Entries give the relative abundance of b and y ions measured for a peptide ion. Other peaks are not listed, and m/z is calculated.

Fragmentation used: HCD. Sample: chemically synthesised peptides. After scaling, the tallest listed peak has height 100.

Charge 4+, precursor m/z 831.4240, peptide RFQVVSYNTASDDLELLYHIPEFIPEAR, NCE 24
  m/z:175.1190, y:7.7, id:y_1
  m/z:246.1561, y:10.3, id:y_2
  m/z:315.6897, y:2.6, id:b_5++
  m/z:359.2057, y:3.8, id:b_6++
  m/z:432.2354, y:11.5, id:b_3
  m/z:472.2514, y:32.1, id:y_4
  m/z:479.7533, y:19.2, id:y_8++
  m/z:497.7589, y:3.8, id:b_8++
  m/z:531.3038, y:21.8, id:b_4
  m/z:536.2953, y:3.8, id:y_9++
  m/z:548.2827, y:57.7, id:b_9++
  m/z:583.8013, y:3.8, id:b_10++
  m/z:585.3355, y:3.8, id:y_5
  m/z:604.8248, y:12.8, id:y_10++
  m/z:630.3722, y:44.9, id:b_5
  m/z:686.3564, y:14.1, id:y_11++
  m/z:717.4042, y:35.9, id:b_6
  m/z:732.4039, y:6.4, id:y_6
  m/z:742.3442, y:6.4, id:b_13++
  m/z:742.8984, y:11.5, id:y_12++
  m/z:799.4405, y:28.2, id:y_13++
  m/z:861.4465, y:2.6, id:y_7
  m/z:863.4076, y:7.7, id:b_15++
  m/z:863.9618, y:24.4, id:y_14++
  m/z:869.4306, y:5.1, id:y_22+++
  m/z:880.4676, y:39.7, id:b_7
  m/z:913.4536, y:3.8, id:b_23+++
  m/z:920.5038, y:9.0, id:y_15++
  m/z:958.4993, y:69.2, id:y_8
  m/z:964.4869, y:3.8, id:y_25+++
  m/z:978.0173, y:17.9, id:y_16++
  m/z:994.5105, y:24.4, id:b_8
  m/z:1035.5308, y:35.9, id:y_17++
  m/z:1071.5834, y:26.9, id:y_9
  m/z:1079.0468, y:100.0, id:y_18++
  m/z:1095.5582, y:10.3, id:b_9
  m/z:1114.5653, y:52.6, id:y_19++
  m/z:1126.5527, y:11.5, id:b_19++
  m/z:1165.0891, y:19.2, id:y_20++
  m/z:1166.5953, y:12.8, id:b_10
  m/z:1183.0947, y:9.0, id:b_20++
  m/z:1208.6422, y:6.4, id:y_10
  m/z:1222.1106, y:11.5, id:y_21++
  m/z:1253.6273, y:2.6, id:b_11
  m/z:1296.1425, y:3.8, id:b_22++
  m/z:1347.1583, y:3.8, id:y_23++
  m/z:1371.7056, y:2.6, id:y_11

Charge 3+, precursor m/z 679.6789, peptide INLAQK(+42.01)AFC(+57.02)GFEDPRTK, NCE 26
  m/z:147.1128, y:5.0, id:y_1
  m/z:228.1343, y:100.0, id:b_2
  m/z:251.1608, y:9.0, id:y_4++
  m/z:341.2183, y:30.0, id:b_3
  m/z:412.2554, y:4.0, id:b_4
  m/z:475.2405, y:4.0, id:y_8++
  m/z:501.3144, y:85.0, id:y_4
  m/z:540.3140, y:4.0, id:b_5
  m/z:555.2559, y:13.0, id:y_9++
  m/z:616.3413, y:3.0, id:y_5
  m/z:628.7900, y:10.0, id:y_10++
  m/z:664.3086, y:24.0, id:y_11++
  m/z:745.3839, y:10.0, id:y_6
  m/z:749.3614, y:37.0, id:y_12++
  m/z:781.4567, y:4.0, id:b_7
  m/z:813.3907, y:58.0, id:y_13++
  m/z:848.9092, y:93.0, id:y_14++
  m/z:905.4512, y:82.0, id:y_15++
  m/z:949.4738, y:16.0, id:y_8
  m/z:962.4727, y:45.0, id:y_16++
  m/z:1109.5044, y:10.0, id:y_9
  m/z:1256.5729, y:8.0, id:y_10
  m/z:1327.6100, y:3.0, id:y_11

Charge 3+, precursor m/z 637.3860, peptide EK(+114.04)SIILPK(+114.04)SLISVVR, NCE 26
  m/z:175.1190, y:2.0, id:y_1
  m/z:274.1874, y:1.0, id:y_2
  m/z:372.1878, y:3.0, id:b_2
  m/z:373.2558, y:1.0, id:y_3
  m/z:460.2878, y:9.0, id:y_4
  m/z:556.8430, y:100.0, id:y_9++
  m/z:569.3350, y:3.0, id:b_8++
  m/z:572.3038, y:2.0, id:b_4
  m/z:573.3719, y:12.0, id:y_5
  m/z:613.3850, y:17.0, id:y_10++
  m/z:669.3930, y:2.0, id:b_10++
  m/z:669.9270, y:2.0, id:y_11++
  m/z:685.3879, y:8.0, id:b_5
  m/z:686.4559, y:6.0, id:y_6
  m/z:726.4691, y:1.0, id:y_12++
  m/z:769.9850, y:4.0, id:y_13++
  m/z:773.4880, y:18.0, id:y_7
  m/z:798.4720, y:22.0, id:b_6
  m/z:1015.6259, y:2.0, id:y_8
  m/z:1112.6786, y:9.0, id:y_9

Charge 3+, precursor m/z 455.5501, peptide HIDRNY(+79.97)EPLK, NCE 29
  m/z:147.1128, y:41.0, id:y_1
  m/z:251.1503, y:10.0, id:b_2
  m/z:260.1969, y:5.0, id:y_2
  m/z:261.6428, y:1.0, id:b_4++
  m/z:318.6642, y:2.0, id:b_5++
  m/z:357.2496, y:13.0, id:y_3
  m/z:366.1772, y:3.0, id:b_3
  m/z:440.1791, y:24.0, id:b_6++
  m/z:500.2366, y:4.0, id:y_7++
  m/z:504.7004, y:100.0, id:b_7++
  m/z:553.2267, y:85.0, id:b_8++
  m/z:557.7501, y:15.0, id:y_8++
  m/z:609.7688, y:14.0, id:b_9++
  m/z:614.2921, y:30.0, id:y_9++
  m/z:843.3648, y:2.0, id:y_6
  m/z:879.3509, y:1.0, id:b_6
  m/z:1008.3935, y:21.0, id:b_7

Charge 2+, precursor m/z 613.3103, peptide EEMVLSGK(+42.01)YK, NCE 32
  m/z:147.1128, y:2.0, id:y_1
  m/z:259.0925, y:40.0, id:b_2
  m/z:310.1761, y:12.0, id:y_2
  m/z:390.1329, y:18.0, id:b_3
  m/z:480.2816, y:5.0, id:y_3
  m/z:489.2014, y:4.0, id:b_4
  m/z:537.3031, y:22.0, id:y_4
  m/z:624.3351, y:69.0, id:y_5
  m/z:737.4192, y:100.0, id:y_6
  m/z:836.4876, y:34.0, id:y_7
  m/z:967.5281, y:25.0, id:y_8

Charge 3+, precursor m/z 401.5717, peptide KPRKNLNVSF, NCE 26
  m/z:166.0863, y:82.0, id:y_1
  m/z:253.1183, y:24.0, id:y_2
  m/z:426.2641, y:13.0, id:b_7++
  m/z:475.7983, y:64.0, id:b_8++
  m/z:519.3143, y:100.0, id:b_9++
  m/z:537.8063, y:2.0, id:y_9++

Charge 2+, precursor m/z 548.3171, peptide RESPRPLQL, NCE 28
  m/z:132.1019, y:10.1, id:y_1
  m/z:260.1605, y:25.3, id:y_2
  m/z:286.1510, y:45.6, id:b_2
  m/z:313.6721, y:34.2, id:b_5++
  m/z:373.1830, y:29.1, id:b_3
  m/z:418.7405, y:29.1, id:b_7++
  m/z:470.2973, y:64.6, id:y_4
  m/z:482.7698, y:100.0, id:b_8++
  m/z:626.3369, y:50.6, id:b_5
  m/z:723.4512, y:45.6, id:y_6
  m/z:810.4832, y:62.0, id:y_7
  m/z:939.5258, y:60.7, id:y_8

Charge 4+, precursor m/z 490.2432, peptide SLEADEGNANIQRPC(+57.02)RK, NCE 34
  m/z:147.1128, y:8.0, id:y_1
  m/z:201.1234, y:62.0, id:b_2
  m/z:303.2139, y:1.0, id:y_2
  m/z:330.1660, y:21.0, id:b_3
  m/z:401.2031, y:10.0, id:b_4
  m/z:419.5595, y:1.0, id:y_10+++
  m/z:422.7321, y:45.0, id:y_6++
  m/z:463.2446, y:5.0, id:y_3
  m/z:479.2742, y:59.0, id:y_7++
  m/z:516.2300, y:14.0, id:b_5
  m/z:536.2957, y:97.0, id:y_8++
  m/z:560.2973, y:19.0, id:y_4
  m/z:571.8142, y:100.0, id:y_9++
  m/z:628.8356, y:49.0, id:y_10++
  m/z:645.2726, y:4.0, id:b_6
  m/z:657.3464, y:97.0, id:y_11++
  m/z:702.2941, y:4.0, id:b_7
  m/z:721.8677, y:32.0, id:y_12++
  m/z:779.3812, y:30.0, id:y_13++
  m/z:814.8997, y:8.0, id:y_14++
  m/z:816.3370, y:1.0, id:b_8

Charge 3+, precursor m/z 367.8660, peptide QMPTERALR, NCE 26
  m/z:175.1190, y:5.0, id:y_1
  m/z:258.1743, y:4.0, id:y_4++
  m/z:322.6956, y:3.0, id:y_5++
  m/z:359.2401, y:1.0, id:y_3
  m/z:373.2194, y:17.0, id:y_6++
  m/z:421.7458, y:100.0, id:y_7++
  m/z:487.2660, y:6.0, id:y_8++

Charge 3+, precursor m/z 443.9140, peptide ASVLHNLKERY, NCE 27
  m/z:159.0764, y:16.0, id:b_2
  m/z:182.0812, y:3.0, id:y_1
  m/z:258.1448, y:2.0, id:b_3
  m/z:338.1823, y:3.0, id:y_2
  m/z:411.7271, y:5.0, id:y_6++
  m/z:467.2249, y:6.0, id:y_3
  m/z:480.2565, y:72.0, id:y_7++
  m/z:536.7985, y:100.0, id:y_8++
  m/z:586.3328, y:79.0, id:y_9++
  m/z:595.3198, y:6.0, id:y_4
  m/z:622.3307, y:1.0, id:b_6
  m/z:629.8488, y:76.0, id:y_10++
  m/z:708.4039, y:5.0, id:y_5
  m/z:822.4468, y:13.0, id:y_6
  m/z:959.5057, y:4.0, id:y_7

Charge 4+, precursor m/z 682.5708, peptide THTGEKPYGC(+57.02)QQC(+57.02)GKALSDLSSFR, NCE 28
  m/z:175.1190, y:5.3, id:y_1
  m/z:239.1139, y:76.3, id:b_2
  m/z:340.1616, y:13.2, id:b_3
  m/z:409.2194, y:5.3, id:y_3
  m/z:457.7220, y:2.6, id:b_8++
  m/z:496.2514, y:15.8, id:y_4
  m/z:526.2256, y:5.3, id:b_5
  m/z:601.9349, y:7.9, id:b_16+++
  m/z:609.3355, y:18.4, id:y_5
  m/z:639.6296, y:5.3, id:b_17+++
  m/z:654.3206, y:5.3, id:b_6
  m/z:670.8350, y:7.9, id:y_12++
  m/z:691.9875, y:13.2, id:y_18+++
  m/z:694.3066, y:7.9, id:b_12++
  m/z:706.9825, y:5.3, id:b_19+++
  m/z:724.3624, y:15.8, id:y_6
  m/z:734.6859, y:7.9, id:y_19+++
  m/z:734.8643, y:2.6, id:y_13++
  m/z:774.3219, y:5.3, id:b_13++
  m/z:796.7072, y:23.7, id:y_21+++
  m/z:802.8326, y:10.5, id:b_14++
  m/z:811.3945, y:36.8, id:y_7
  m/z:830.3898, y:100.0, id:y_22+++
  m/z:866.8801, y:2.6, id:b_15++
  m/z:907.4196, y:15.8, id:y_16++
  m/z:914.4366, y:2.6, id:b_8
  m/z:924.4785, y:21.1, id:y_8
  m/z:988.9513, y:5.3, id:y_17++
  m/z:995.5156, y:18.4, id:y_9
  m/z:1037.4777, y:29.0, id:y_18++

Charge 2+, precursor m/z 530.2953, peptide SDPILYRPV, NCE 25
  m/z:203.0663, y:5.0, id:b_2
  m/z:215.1390, y:6.0, id:y_2
  m/z:300.1190, y:3.0, id:b_3
  m/z:371.2401, y:3.0, id:y_3
  m/z:429.2658, y:100.0, id:y_7++
  m/z:526.2871, y:4.0, id:b_5
  m/z:534.3035, y:19.0, id:y_4
  m/z:647.3875, y:29.0, id:y_5
  m/z:760.4716, y:6.0, id:y_6
  m/z:845.4516, y:3.0, id:b_7
  m/z:857.5244, y:9.0, id:y_7

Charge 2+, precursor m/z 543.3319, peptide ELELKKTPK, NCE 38
  m/z:147.1128, y:100.0, id:y_1
  m/z:243.1339, y:35.0, id:b_2
  m/z:244.1656, y:69.0, id:y_2
  m/z:345.2133, y:26.0, id:y_3
  m/z:372.1765, y:15.0, id:b_3
  m/z:473.3082, y:9.0, id:y_4
  m/z:601.4032, y:22.0, id:y_5
  m/z:714.4872, y:15.0, id:y_6
  m/z:843.5298, y:28.0, id:y_7